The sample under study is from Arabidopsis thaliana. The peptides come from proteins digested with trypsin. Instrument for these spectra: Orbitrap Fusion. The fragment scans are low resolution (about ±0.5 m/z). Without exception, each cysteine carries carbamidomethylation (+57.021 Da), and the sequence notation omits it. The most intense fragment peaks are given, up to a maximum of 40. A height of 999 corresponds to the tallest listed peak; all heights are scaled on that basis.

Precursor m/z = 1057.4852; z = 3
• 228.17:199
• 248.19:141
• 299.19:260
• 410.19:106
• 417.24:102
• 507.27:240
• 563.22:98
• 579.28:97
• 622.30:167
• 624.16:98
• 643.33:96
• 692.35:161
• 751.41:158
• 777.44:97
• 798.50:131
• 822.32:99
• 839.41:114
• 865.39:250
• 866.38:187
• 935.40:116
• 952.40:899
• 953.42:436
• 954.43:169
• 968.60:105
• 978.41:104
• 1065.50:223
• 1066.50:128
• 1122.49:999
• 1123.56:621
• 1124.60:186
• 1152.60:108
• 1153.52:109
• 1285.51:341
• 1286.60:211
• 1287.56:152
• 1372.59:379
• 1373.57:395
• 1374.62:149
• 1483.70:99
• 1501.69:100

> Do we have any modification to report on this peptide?
No.

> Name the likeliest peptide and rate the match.
LNAYTEFQNANSGFLQSYGLSNEDCVTK
Probability correct: 99%
Not ruled out: -

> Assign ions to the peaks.
* 1122.49 = y10
* 952.40 = y8
* 1123.56 = y10 13C
* 953.42 = y8 13C
* 1373.57 = y12 13C
* 1372.59 = y12
* 1285.51 = y11
* 299.19 = b3
* 865.39 = y7
* 507.27 = y4
* 1065.50 = y9
* 1286.60 = y11 13C
* 228.17 = b2
* 622.30 = y5
* 692.35 = b6
* 751.41 = y6
* 248.19 = y2
* 798.50 = y14-H2O^2
* 1066.50 = y9 13C
* 935.40 = y8-NH3
* 839.41 = b7
* 1153.52 = b21^2
* 1152.60 = b10
* 1483.70 = y13-NH3
* 822.32 = b7-NH3
* 563.22 = b5
* 643.33 = y11^2

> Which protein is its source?
Eukaryotic translation initiation factor 3 subunit M (F14P3.15, Q8W4A0), residues 271 to 298; it is shared, with other genes numbering 2.